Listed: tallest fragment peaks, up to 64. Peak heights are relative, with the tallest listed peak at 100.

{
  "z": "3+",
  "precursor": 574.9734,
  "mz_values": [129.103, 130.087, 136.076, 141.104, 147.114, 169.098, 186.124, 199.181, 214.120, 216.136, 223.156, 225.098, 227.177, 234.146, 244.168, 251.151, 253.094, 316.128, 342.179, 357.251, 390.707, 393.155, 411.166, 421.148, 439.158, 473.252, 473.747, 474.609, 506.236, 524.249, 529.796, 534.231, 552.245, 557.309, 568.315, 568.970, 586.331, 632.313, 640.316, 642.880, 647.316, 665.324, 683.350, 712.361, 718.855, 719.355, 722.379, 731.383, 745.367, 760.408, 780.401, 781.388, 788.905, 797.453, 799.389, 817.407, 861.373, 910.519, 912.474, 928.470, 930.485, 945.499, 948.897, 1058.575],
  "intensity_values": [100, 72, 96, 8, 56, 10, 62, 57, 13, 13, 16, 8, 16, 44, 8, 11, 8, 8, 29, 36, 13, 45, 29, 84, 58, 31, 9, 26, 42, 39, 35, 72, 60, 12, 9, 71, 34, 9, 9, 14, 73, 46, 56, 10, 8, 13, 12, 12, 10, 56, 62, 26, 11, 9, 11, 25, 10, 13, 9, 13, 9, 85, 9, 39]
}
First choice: EGDHIIIGQC[+57.0215]RPLSK
Conf.: moderate
Could also be: EGDHLIIGQC[+57.0215]RPLSK - very low
Measured neutral mass: 1721.898 Da
Fragment ions, taking the likeliest candidate:
129.103 y1-H2O+
945.499 y8+
421.148 b4-H2O+
647.316 b6-H2O+
130.087 y1-NH3+
534.231 b5-H2O+
568.970 prec-H2O+++
552.245 b5+
439.158 b4+
199.181 int(II-CO)
147.114 y1+
760.408 y6+
665.324 b6+
234.146 y2+
1058.575 y9+
524.249 a5+
529.796 y9++
586.331 y10++
473.252 y8++
411.166 a4+
474.609 y12+++
223.156 int(HI-CO)
227.177 int(II)
642.880 y11++
216.136 y2-H2O+
928.470 y8-NH3+
251.151 int(HI)
788.905 b14++
640.316 b11++
225.098 int(DH-CO)
253.094 int(DH)

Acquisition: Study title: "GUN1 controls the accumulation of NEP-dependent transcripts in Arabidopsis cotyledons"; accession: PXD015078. The sample comes from Arabidopsis thaliana. Experimental condition: strain: Col-0; genotype: wild type; material: seedlings (cotyledons); treatment: lincomycin; time: 6 days after sowing; extract: soluble protein fraction. Digestion protease: trypsin. MS/MS acquired on Q Exactive.